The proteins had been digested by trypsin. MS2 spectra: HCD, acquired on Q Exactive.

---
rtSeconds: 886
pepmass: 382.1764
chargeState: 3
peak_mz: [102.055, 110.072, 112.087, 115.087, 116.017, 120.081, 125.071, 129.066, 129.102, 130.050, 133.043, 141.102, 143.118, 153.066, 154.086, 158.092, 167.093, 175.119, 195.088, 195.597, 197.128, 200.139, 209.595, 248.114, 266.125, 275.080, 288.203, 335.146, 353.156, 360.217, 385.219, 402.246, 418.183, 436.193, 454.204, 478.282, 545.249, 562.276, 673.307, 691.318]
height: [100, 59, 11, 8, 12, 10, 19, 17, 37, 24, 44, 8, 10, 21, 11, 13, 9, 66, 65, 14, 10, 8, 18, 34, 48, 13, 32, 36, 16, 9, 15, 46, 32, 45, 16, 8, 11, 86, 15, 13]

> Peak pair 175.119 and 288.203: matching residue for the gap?
gap=113.084; residue=leucine or isoleucine (L/I); residue mass=113.084

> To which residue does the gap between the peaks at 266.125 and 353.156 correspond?
That is a gap of 87.031, so it matches serine (S) (residue mass 87.032).

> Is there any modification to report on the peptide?
Yes, the peptide bears carbamidomethylation on C7.

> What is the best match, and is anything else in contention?
HGASTEC(cam)NLR
Reliability: secure, 99%
Not ruled out: n/a

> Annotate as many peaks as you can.
ion	m/z
imm(E)	102.06
imm(H)	110.07
imm(R-NH3)	112.09
internal GA	129.07
imm(C(cam))	133.04
y1-NH3	158.09
a2	167.09
y1	175.12
b2	195.09
b3-H2O	248.11
b3	266.13
internal C(cam)N	275.08
y2	288.20
b4-H2O	335.15
b4	353.16
y3-NH3	385.22
y3	402.25
b5-H2O	436.19
b5	454.20
y4-NH3	545.25
y4	562.28
y5-H2O	673.31
y5	691.32

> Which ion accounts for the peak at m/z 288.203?
m/z 288.203 is identified as y2, representing the last 2 residues (LR), charge 1+.